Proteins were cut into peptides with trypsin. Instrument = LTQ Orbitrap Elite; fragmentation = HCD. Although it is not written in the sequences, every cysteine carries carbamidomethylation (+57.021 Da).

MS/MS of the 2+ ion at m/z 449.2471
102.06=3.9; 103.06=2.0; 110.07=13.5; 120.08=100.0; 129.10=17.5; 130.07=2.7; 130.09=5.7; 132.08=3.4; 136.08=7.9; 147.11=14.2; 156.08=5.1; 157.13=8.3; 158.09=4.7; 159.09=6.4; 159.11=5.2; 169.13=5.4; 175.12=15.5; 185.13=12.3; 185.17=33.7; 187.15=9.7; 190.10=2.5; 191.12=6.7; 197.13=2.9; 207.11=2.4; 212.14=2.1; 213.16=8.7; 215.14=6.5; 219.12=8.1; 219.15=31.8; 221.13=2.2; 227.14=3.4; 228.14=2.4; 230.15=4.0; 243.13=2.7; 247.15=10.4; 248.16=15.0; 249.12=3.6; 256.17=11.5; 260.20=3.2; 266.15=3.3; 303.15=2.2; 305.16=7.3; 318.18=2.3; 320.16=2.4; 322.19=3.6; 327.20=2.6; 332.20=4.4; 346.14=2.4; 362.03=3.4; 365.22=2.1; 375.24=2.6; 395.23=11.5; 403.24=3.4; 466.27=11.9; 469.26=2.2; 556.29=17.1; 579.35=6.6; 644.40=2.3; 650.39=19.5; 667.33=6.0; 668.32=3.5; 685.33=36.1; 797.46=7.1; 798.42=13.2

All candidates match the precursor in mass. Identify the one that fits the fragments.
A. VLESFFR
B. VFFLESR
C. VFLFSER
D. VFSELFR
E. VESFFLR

A, i.e. VLESFFR. Tally of matched b and y ions: 7 for A, 3 for B, 3 for C, 4 for D and 2 for E.

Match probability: 99%
Fragment ions: y1 (175.12), y2 (322.19), y3 (469.26), y4 (556.29), y5 (685.33), y6 (798.42), b2 (213.16), y1-NH3 (158.09), y2-NH3 (305.16), y5-H2O (667.33), a2 (185.17), LE-CO internal (215.14), LE internal (243.13), imm E (102.06), imm F (120.08)
Probably co-isolated: VFAIAFTK/2 at m/z 448.77, with y1 (147.11), b2 (247.15), y2 (248.16), b3 (318.18), y3 (395.23), y4 (466.27), y5 (579.35), y6 (650.39), y7 (797.46)